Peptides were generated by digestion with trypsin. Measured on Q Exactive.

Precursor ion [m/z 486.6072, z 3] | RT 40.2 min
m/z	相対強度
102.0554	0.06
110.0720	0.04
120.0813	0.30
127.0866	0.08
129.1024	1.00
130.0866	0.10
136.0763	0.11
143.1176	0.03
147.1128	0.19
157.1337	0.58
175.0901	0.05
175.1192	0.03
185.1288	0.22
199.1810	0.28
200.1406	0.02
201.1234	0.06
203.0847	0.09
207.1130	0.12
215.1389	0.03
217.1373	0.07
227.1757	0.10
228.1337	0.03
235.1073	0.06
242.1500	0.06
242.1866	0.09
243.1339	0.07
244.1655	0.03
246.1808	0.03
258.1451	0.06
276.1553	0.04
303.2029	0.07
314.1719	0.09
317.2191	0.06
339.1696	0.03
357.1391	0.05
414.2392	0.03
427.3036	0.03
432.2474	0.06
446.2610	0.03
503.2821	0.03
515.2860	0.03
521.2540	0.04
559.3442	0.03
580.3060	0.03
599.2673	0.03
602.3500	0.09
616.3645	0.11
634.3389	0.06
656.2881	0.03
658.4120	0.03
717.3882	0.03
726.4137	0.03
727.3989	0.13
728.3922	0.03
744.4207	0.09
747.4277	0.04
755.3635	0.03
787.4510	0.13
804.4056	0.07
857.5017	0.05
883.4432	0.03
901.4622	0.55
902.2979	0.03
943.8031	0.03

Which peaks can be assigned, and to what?
147.1128	y1
246.1808	y2
303.2029	y3
432.2474	y4
602.3500	y6
804.4056	y8
901.4622	y9
515.2860	y10²⁺
185.1288	b2
129.1024	y1-H2O
130.0866	y1-NH3
414.2392	y4-H2O
883.4432	y9-H2O
157.1337	a2
357.1391	int(PSDG)
599.2673	int(PSDGIE)
102.0554	E immonium

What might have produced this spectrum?
1. LAMLKPSDGIEGVK (prob. 99%)
Further peaks fit a co-eluting peptide: ALEVIEAVK (2+), giving b3 314.1719, y3 317.2191, y4 446.2610, y5 559.3442, y6 658.4120, y7 787.4510